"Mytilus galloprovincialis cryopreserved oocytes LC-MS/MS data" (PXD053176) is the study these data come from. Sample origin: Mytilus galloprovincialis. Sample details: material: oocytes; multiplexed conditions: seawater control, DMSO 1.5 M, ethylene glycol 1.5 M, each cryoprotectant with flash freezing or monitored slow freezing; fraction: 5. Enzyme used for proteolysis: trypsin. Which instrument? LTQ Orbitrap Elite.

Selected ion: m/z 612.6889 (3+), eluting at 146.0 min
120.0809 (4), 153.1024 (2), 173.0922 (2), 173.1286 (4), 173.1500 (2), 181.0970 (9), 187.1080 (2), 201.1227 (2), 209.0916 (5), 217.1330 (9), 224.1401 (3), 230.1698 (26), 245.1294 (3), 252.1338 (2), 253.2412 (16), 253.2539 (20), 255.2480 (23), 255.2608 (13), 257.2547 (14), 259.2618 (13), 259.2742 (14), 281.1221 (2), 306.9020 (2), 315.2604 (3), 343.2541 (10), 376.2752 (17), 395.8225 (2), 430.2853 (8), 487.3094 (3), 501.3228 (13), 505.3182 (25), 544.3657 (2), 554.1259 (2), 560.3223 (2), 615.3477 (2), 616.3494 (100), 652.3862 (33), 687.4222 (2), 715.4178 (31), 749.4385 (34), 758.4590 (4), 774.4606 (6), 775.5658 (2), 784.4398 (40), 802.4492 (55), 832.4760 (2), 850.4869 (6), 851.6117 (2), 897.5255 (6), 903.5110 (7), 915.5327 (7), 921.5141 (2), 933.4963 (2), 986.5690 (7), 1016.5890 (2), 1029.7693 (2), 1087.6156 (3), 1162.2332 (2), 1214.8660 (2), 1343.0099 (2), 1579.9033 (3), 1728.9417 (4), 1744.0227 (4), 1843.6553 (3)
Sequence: [TMT6plex]-LSADVSIATPFEK[TMT6plex] (very high)
Modified residues: a TMT 6/10/11-plex tag on the N-terminus and a TMT 6/10/11-plex tag on K13 | Elemental formula: C78[13C]8H140N16[15N]2O25 | Calculated monoisotopic mass: 1835.0446 Da | Share of listed intensity explained: 71% | Taxon: Mytilus galloprovincialis | Neutral mass: 1835.045 Da | Order taken from the database: none
Assigned peaks: 616.3494: b4 | 802.4492: b6 | 784.4398: b6-H2O | 749.4385: y4 | 652.3862: y3 | 715.4178: b5 | 230.1698: cleaved tag | 505.3182: y2 | 376.2752: y1 | 501.3228: b3 | 343.2541: b1 | 217.1330: internal PF-CO | 430.2853: b2 | 915.5327: b7 | 986.5690: b8 | 903.5110: y6-H2O | 850.4869: y5 | 897.5255: b7-H2O | 173.1286: internal SI-CO | 120.0809: immonium F | 315.2604: a1 | 245.1294: internal PF | 1087.6156: b9 | 487.3094: y2-H2O | 687.4222: a5 | 1016.5890: y7-H2O | 832.4760: y5-H2O | 173.0922: internal AT | 187.1080: internal VS | 201.1227: internal SI